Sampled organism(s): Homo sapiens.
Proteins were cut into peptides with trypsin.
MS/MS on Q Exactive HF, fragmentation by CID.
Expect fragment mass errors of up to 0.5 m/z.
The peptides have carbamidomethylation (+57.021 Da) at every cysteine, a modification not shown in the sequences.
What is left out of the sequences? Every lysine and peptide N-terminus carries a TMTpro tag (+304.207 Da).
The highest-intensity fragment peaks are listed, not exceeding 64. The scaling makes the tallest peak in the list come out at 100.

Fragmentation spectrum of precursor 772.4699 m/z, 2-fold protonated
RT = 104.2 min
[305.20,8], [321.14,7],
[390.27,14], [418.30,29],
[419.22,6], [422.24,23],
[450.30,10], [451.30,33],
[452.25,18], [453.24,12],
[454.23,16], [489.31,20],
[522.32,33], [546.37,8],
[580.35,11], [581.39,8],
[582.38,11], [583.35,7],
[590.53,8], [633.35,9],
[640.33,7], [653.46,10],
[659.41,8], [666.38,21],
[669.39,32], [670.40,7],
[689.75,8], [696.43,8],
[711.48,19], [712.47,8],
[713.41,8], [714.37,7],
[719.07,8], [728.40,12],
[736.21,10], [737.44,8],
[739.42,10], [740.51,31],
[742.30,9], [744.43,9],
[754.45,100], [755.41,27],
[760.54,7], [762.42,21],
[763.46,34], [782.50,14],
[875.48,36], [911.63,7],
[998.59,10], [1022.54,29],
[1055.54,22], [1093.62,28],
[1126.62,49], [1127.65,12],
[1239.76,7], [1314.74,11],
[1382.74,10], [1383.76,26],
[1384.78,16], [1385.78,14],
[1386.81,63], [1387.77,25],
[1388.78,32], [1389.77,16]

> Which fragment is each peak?
- 451.30: y1 +K
- 522.32: y2 +A
- 669.39: y3 +F
- 782.50: y4 +L
- 911.63: y5 +E
- 998.59: y6 +S
- 1055.54: y7 +G
- 1126.62: y8 +A
- 418.30: b1 +L
- 489.31: b2 +A
- 546.37: b3 +G
- 633.35: b4 +S
- 762.42: b5 +E
- 875.48: b6 +L
- 1022.54: b7 +F
- 1093.62: b8 +A
- 744.43: b5-H2O
- 390.27: a1
- 763.46: prec-H2O(2+)
- 419.22: b1 iso1
- 670.40: y3 iso1
- 1127.65: y8 iso1

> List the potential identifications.
LAGSELFAK
Confidence in the match: confident, 99%

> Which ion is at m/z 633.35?
The signal at m/z 633.35 corresponds to b4, namely the first 4 residues (LAGS), charge 1+.

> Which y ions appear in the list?
y1, y2, y3, y4, y5, y6, y7 and y8.

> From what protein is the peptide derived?
Zinc finger CCCH domain-containing protein 13 (ZC3H13, Q5T200), residues 1536 to 1544.